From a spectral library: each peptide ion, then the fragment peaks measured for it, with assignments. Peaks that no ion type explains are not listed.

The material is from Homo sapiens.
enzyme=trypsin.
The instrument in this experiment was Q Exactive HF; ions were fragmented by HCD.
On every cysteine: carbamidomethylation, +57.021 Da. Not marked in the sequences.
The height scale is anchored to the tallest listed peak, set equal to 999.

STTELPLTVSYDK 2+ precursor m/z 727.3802
129.102=226 = y1-H2O
130.086=105 = y1-NH3
136.076=131 = imm Y
147.113=167 = y1
161.092=77 = a2
171.076=74 = b2-H2O
189.087=116 = b2
262.139=83 = y2
272.124=197 = b3-H2O
294.182=60 = int(PLT-H2O)
312.192=67 = int(PLT)
326.171=42 = int(TEL-H2O)
344.182=79 = int(TEL)
401.167=203 = b4-H2O
419.177=112 = b4
425.204=55 = y3
461.747=84 = y8++
512.235=216 = y4
611.303=82 = y5
712.352=148 = y6
922.488=999 = y8
1035.572=176 = y9
1164.618=60 = y10
1265.665=61 = y11
How sure: good